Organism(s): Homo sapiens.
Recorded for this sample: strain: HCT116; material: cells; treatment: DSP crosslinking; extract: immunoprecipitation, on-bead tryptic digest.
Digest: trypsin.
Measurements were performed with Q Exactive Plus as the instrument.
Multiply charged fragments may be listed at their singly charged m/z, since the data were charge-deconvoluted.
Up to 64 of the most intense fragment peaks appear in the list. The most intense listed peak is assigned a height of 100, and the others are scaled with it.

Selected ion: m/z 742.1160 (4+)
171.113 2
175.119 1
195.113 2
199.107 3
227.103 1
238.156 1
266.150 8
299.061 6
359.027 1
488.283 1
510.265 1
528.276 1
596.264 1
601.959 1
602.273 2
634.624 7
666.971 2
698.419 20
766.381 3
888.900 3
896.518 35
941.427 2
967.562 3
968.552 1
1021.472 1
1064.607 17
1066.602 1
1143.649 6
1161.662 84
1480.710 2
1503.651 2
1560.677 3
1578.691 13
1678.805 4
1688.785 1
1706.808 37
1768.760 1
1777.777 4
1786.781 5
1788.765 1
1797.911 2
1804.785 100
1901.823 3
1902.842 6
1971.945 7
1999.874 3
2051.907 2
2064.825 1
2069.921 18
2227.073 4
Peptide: SATRPS(+79.97)PSPERSSTGPEPPAPTPLLAER - 40%; alternatively SATRPSPS(+79.97)PERSSTGPEPPAPTPLLAER - 20%; alternatively S(+79.97)ATRPSPSPERSSTGPEPPAPTPLLAER - 10%
Observed mass: 2964.435 Da
Ions assigned (best match): 171.113: internal-PT-28; 175.119: y1; 195.113: internal-PP; 199.107: internal-PT; 227.103: internal-PE; 266.150: internal-PPA; 488.283: y4; 602.273: b17^3+; 634.624: b18^3+; 666.971: b19^3+; 698.419: y6; 766.381: b8-98; 896.518: y8; 967.562: y9; 1064.607: y10; 1143.649: y11-18; 1161.662: y11; 1480.710: b15-98; 1503.651: b14-18; 1560.677: b15-18; 1578.691: b15; 1706.808: b17-98; 1786.781: b17-18; 1804.785: b17; 1901.823: b18; 1902.842: b18 13C; 1971.945: b20-98; 2051.907: b20-18; 2069.921: b20